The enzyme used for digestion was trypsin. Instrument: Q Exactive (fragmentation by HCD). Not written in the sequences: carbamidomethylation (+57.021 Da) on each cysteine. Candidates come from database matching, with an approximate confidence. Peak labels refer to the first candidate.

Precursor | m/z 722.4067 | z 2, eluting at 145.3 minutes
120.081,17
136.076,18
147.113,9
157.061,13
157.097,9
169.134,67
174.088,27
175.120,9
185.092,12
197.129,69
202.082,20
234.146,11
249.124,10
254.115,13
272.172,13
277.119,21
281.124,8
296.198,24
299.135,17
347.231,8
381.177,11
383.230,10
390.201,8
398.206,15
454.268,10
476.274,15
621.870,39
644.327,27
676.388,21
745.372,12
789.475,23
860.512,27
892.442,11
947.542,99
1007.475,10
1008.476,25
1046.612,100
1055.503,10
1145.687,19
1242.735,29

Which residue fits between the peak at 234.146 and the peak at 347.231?
A difference of 113.085 is observed; it matches leucine or isoleucine (L/I), residue mass 113.084.

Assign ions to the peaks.
147.113: y1, 157.097: SP-CO internal, 169.134: PV-CO internal, 174.088: a2, 185.092: SP internal, 197.129: PV internal, 202.082: b2, 234.146: y2, 281.124: b3-H2O, 296.198: PVV internal, 299.135: b3, 347.231: y3, 381.177: b4-NH3, 383.230: SPVV internal, 398.206: b4, 454.268: PVVSA internal, 476.274: y4, 621.870: y12(2+), 676.388: y6, 789.475: y7, 860.512: y8, 947.542: y9, 1046.612: y10, 1145.687: y11, 1242.735: y12

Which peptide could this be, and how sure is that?
NSPVVSALTVELSK
Confidence in the match: 99%
Alternatives: -

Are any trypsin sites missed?
Zero.

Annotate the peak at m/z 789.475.
The annotation at m/z 789.475 is y7, which stands for the last 7 residues (LTVELSK), charge 1+.

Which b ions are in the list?
b2, b3 and b4.

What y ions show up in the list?
y1, y2, y3, y4, y6, y7, y8, y9, y10, y11 and y12.